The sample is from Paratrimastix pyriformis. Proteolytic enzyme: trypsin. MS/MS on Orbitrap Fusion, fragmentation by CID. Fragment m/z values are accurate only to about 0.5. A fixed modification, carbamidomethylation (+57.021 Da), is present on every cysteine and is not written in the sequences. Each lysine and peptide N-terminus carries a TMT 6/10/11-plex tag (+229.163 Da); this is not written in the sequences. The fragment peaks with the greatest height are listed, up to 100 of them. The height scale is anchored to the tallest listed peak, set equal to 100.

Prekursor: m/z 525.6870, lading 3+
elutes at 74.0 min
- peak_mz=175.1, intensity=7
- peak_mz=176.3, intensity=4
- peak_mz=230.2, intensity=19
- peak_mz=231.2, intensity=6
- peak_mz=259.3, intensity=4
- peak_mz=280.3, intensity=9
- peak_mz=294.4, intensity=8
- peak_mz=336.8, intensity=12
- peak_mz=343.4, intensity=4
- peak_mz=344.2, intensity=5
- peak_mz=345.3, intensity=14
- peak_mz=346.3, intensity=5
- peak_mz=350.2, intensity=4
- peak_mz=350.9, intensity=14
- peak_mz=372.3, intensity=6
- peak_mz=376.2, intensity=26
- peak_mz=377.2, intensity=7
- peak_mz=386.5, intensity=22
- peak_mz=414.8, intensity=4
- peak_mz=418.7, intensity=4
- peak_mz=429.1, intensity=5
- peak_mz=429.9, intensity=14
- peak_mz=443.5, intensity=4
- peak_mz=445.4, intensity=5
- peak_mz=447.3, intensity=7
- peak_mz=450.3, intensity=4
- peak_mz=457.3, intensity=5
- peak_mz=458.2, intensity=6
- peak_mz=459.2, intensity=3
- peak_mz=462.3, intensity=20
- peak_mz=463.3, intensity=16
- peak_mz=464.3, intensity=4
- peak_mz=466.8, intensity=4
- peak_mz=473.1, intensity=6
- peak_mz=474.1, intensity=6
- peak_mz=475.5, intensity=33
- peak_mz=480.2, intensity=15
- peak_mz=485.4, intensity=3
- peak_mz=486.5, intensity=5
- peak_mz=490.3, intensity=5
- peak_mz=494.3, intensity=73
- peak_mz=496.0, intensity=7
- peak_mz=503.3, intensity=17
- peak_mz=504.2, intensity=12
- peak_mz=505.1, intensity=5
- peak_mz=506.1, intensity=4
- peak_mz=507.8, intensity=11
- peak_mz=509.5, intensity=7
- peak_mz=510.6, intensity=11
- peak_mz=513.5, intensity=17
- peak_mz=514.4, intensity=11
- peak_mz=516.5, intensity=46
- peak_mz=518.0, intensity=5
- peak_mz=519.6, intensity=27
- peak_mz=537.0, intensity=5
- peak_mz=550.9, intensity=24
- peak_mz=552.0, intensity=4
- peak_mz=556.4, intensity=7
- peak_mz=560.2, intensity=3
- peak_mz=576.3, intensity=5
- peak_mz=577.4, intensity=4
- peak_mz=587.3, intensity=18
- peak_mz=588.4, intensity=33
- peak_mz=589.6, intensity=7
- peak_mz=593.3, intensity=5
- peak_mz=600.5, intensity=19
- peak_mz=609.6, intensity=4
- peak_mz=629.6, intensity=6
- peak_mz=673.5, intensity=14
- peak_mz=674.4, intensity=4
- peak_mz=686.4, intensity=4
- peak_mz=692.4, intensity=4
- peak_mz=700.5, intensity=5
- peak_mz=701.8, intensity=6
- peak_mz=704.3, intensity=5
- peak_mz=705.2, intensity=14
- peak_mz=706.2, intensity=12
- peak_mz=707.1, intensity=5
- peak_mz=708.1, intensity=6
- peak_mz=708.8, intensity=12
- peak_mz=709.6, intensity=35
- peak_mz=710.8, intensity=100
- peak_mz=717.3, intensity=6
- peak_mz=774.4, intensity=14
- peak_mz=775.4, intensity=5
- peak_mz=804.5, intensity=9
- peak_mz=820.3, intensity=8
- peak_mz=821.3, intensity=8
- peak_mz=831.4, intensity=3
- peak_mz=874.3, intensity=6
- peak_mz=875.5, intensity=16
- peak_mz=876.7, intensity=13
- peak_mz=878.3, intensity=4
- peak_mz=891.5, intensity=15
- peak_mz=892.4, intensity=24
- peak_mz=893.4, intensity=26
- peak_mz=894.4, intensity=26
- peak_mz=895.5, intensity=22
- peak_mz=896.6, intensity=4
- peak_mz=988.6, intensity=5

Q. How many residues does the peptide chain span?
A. A total of 8 residues.

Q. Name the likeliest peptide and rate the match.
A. KIASEIVK
Assignment confidence: high

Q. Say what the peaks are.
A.
376.2 → y1+
475.5 → y2+
588.4 → y3+
717.3 → y4+
804.5 → y5+
875.5 → y6+
988.6 → y7+
587.3 → b1+
700.5 → b2+
386.5 → b3++
429.9 → b4++
494.3 → b5++
550.9 → b6++
600.5 → b7++
457.3 → y2-H2O+
458.2 → y2-NH3+
519.6 → parent-H2O+++
377.2 → y1+ isotope